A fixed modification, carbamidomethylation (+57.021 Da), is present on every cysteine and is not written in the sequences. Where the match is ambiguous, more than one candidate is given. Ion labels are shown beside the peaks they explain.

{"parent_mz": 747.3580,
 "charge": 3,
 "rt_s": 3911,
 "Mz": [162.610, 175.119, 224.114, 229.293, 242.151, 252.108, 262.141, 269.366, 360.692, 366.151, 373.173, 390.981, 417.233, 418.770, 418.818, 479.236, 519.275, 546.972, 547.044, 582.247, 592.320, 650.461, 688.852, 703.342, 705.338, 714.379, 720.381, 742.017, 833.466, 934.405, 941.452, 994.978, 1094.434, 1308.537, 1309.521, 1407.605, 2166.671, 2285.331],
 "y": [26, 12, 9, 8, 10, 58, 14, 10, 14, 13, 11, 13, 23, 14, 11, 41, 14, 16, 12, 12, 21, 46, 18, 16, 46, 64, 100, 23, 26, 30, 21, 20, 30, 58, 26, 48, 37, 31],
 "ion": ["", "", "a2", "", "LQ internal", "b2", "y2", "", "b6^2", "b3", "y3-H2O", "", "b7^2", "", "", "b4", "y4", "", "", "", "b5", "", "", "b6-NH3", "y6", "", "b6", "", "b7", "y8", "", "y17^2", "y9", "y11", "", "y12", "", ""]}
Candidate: NHNILQIVDVCNDGEKEDK (confidence 99%)
Elemental formula: C92H150N28O35S | Theoretical neutral mass: 2239.0539 Da | Precursor error: -0.8 ppm | Explained intensity: 60% | Backbone bonds with an ion: 12 of 18 | Specificity: one end was not made by the enzyme

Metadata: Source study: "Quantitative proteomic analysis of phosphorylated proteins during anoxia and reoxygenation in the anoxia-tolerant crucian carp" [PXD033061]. Organism of origin: Carassius carassius. Sample details: material: brain; extract: phosphopeptides (TiO2 enrichment). The digesting enzyme was trypsin. Instrument: Q Exactive.